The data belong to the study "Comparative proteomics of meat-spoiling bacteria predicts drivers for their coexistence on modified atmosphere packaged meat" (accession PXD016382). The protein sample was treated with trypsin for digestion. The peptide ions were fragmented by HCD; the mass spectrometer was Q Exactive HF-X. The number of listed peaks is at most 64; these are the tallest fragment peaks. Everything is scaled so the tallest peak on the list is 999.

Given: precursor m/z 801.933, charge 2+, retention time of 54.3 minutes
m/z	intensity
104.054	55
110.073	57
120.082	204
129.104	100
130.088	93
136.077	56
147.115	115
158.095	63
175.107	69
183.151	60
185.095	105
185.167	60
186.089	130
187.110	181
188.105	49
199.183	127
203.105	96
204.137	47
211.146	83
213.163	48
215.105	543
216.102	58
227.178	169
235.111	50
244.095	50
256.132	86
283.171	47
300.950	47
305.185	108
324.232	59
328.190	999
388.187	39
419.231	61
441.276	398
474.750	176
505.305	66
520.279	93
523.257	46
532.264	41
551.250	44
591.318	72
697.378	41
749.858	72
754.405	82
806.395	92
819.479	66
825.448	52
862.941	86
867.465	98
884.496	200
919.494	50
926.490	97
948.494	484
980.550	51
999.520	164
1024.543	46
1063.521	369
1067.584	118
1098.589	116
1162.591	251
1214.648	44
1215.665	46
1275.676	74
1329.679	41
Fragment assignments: b3 = 328.190, b2 = 215.105, y10 = 948.494, b4 = 441.276, y11 = 1063.521, y12 = 1162.591, y10-CH4SO = 884.496, a2 = 187.110, y10 2+ = 474.750, int(LL) = 227.178, y11-CH4SO = 999.520, int(LL-CO) = 199.183, y12-CH4SO = 1098.589, y1 = 147.115, y3 = 305.185, y1-H2O = 129.104, y1-NH3 = 130.088, y6 = 520.279, y13 = 1275.676, y7 = 591.318, y5 = 419.231, int(VL-CO) = 185.167, int(TGG) = 216.102, imm. M = 104.054, int(VL) = 213.163, y11-H2O 2+ = 523.257, y11 2+ = 532.264
Shortlist:
1. DVLLVDPM[Oxidation]LATGGSAK 99%
Elemental formula: C69H119N17O24S; Intensity explained: 67%; Backbone bonds with an ion: 10 of 15; Observed mass: 1601.851 Da
Likely co-fragmented peptide: GDANPLLLIDENDVTAGHAASVGR (3+, m/z 802.41): b3 = 244.095, y7 = 697.378, y8 = 754.405, y9 = 825.448, y10 = 926.490